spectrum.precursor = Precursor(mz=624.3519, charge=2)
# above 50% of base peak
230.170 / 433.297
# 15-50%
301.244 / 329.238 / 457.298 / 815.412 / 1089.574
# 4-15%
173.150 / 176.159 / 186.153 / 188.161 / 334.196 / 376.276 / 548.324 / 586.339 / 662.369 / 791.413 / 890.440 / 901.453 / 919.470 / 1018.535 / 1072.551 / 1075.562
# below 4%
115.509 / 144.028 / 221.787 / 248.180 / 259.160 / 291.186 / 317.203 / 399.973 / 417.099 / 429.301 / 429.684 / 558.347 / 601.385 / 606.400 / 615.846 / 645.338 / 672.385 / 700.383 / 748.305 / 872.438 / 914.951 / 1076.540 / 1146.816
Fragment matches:
cleaved tag: 230.170
a1: 301.244
b1: 329.238
y1: 376.276
a2: 429.301
y2: 433.297
b2: 457.298
y3: 548.324
a3: 558.347
b3: 586.339
p-NH3++: 615.846
y4-NH3: 645.338
y4: 662.369
a4: 672.385
b4: 700.383
y5: 791.413
b5: 815.412
b6: 872.438
y6-H2O: 901.453
y6: 919.470
Putative IDs:
#1 (tmt)-VQENDGK(tmt) (very strong, 99%)
PTMs: a TMT 6/10/11-plex tag on the N-terminus and a TMT 6/10/11-plex tag on K7
Formula: C47[13C]8H92N12[15N]2O18
Calculated monoisotopic mass: 1246.6923 Da
Share of listed intensity explained: 78%
Bonds covered: 6 of 6
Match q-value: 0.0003
Protein: Tyrosine-protein kinase Fer (FER, P16591)
Measured neutral mass: 1246.689 Da
Residues the ladder does not order: none

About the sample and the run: Sample origin: Homo sapiens. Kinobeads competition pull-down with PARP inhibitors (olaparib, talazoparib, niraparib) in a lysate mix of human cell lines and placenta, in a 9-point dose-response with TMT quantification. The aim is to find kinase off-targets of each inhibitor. Sample conditions: material: lysate mix of HEK293, K-562, HepG2 cells and placenta; method: kinobeads pull-down, TMT labelled. Enzymatic digestion was performed using trypsin.